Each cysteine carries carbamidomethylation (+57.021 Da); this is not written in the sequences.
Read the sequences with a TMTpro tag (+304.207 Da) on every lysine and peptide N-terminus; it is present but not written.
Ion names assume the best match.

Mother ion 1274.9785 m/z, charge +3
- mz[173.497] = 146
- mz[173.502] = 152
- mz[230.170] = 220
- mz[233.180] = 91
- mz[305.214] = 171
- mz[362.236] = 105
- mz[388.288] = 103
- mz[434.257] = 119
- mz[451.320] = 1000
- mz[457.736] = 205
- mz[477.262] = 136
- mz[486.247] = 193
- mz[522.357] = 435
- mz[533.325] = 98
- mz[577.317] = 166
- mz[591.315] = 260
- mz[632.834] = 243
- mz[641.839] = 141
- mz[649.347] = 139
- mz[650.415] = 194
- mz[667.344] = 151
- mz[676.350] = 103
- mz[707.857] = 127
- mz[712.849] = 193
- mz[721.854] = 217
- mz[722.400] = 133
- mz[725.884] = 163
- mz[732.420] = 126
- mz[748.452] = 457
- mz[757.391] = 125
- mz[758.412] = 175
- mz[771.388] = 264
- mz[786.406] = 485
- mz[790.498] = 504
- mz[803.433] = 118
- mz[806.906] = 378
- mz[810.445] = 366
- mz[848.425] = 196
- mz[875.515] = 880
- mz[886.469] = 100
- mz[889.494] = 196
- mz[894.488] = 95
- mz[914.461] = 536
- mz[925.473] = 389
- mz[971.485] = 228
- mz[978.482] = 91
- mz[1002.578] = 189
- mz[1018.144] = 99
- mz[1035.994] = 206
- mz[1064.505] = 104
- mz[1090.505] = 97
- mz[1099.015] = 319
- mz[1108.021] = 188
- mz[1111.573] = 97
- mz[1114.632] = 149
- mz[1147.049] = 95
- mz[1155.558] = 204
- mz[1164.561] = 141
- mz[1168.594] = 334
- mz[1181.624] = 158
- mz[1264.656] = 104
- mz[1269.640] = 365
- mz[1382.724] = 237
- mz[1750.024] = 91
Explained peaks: y1 +K = 451.32, y2 +A = 522.36, y3 +Q = 650.42, y4 +C = 810.45, y5 +D = 925.47, y7 +SV = 1111.57, y8 +G = 1168.59, y9 +T = 1269.64, y10 +L = 1382.72, b1 +G = 362.24, b4 +TEG = 649.35, b5 +H = 786.41, b6 +Q = 914.46, b6²⁺ = 457.74, b7 +G = 971.49, b7²⁺ = 486.25, b9 +PL = 1181.62, b9²⁺ = 591.32, b10²⁺ +T = 641.84, b11²⁺ +C = 721.85, b12²⁺ +V = 771.39, b13²⁺ +A = 806.91, b16²⁺ +TNQ = 978.48, b17²⁺ +D = 1035.99, b18²⁺ +G = 1064.51, b19²⁺ +S = 1108.02, b20²⁺ +L = 1164.56, b10-H2O = 1264.66, b10-H2O²⁺ = 632.83, b11-H2O²⁺ = 712.85, b14-H2O²⁺ = 848.43, b19-H2O²⁺ = 1099.02, b20-H2O²⁺ = 1155.56, a5 = 758.41, a6 = 886.47, whole tag = 305.21
Best hit: GTEGHQGPLTCVATNQDGSLILTGSVDCQAK (prob. 99%)
Calculated monoisotopic mass: 3821.9173 Da | Precursor error: -1.0 ppm | Bonds covered: 24 of 30 | Protein's organism: Rattus norvegicus | Measured neutral mass: 3821.914 Da

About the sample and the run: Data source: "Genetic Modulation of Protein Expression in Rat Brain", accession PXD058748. Sample source (organism): Rattus norvegicus. Sample details: material: whole brain. For digestion, trypsin was used. Spectra from Orbitrap Fusion, fragmentation method HCD.